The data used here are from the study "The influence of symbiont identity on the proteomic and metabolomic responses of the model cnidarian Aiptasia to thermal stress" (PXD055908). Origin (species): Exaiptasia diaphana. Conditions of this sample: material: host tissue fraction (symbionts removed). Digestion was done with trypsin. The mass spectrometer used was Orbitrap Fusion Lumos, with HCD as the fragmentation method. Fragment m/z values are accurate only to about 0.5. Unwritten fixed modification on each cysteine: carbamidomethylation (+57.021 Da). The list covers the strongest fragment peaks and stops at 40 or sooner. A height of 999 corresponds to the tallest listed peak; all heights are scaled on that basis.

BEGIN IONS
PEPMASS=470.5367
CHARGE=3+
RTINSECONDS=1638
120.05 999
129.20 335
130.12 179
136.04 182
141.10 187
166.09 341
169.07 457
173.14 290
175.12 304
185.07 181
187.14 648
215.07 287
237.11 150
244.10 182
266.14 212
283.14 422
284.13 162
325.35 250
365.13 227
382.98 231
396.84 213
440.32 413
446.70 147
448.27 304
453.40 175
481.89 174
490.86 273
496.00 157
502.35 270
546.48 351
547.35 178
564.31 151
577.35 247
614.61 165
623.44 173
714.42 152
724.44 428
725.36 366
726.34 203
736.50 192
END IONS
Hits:
1) EGNETDDFHKAF (prob. 99%)
Chemical formula: C61H84N16O23 | Explained intensity: 43% | Cleavages seen: 9 of 11
Peak identities: 120.05: imm(F); 187.14: b2+; 169.07: b2-H2O+; 283.14: b3-H2O+; 440.32: y7++; 166.09: y1+; 490.86: y8++; 502.35: y4+; 325.35: y5++; 382.98: y6++; 365.13: y3+; 237.11: y2+